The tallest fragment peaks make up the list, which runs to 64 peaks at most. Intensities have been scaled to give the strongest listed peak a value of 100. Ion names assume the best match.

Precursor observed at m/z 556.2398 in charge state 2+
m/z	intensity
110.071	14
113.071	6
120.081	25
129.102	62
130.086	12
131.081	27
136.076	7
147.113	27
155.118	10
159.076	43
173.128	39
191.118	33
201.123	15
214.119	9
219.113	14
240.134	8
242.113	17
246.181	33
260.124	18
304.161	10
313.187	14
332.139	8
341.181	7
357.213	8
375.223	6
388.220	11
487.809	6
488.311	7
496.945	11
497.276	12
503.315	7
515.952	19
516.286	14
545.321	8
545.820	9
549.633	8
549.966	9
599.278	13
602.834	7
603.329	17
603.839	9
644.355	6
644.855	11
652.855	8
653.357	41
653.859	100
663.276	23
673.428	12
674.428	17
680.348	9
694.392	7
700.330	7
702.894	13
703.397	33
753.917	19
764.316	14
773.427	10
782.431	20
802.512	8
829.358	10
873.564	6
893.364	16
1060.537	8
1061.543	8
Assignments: 304.161 y2, 663.276 y5, 332.139 y5^2, 764.316 y6, 893.364 y7, 219.113 b2, 599.278 y5-CH4SO, 191.118 a2, 120.081 Imm-F
Candidate: AFETPM[Oxidation]DER (90%)
Formula: C46H70N12O18S; Monoisotopic mass: 1110.4652 Da; Intensity explained: 15%; Order not shown by the fragments: A1-F2, P5-D7, E8-R9

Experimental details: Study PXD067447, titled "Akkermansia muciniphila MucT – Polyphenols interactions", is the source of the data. The sample under study is from Akkermansia muciniphila ATCC BAA-835. Experimental condition: strain: MucT (ATCC BAA-835); material: cells; medium: basal medium; treatment: vehicle control; time: 12 h. Peptides were generated by digestion with trypsin. Instrument: Orbitrap Exploris 480, HCD.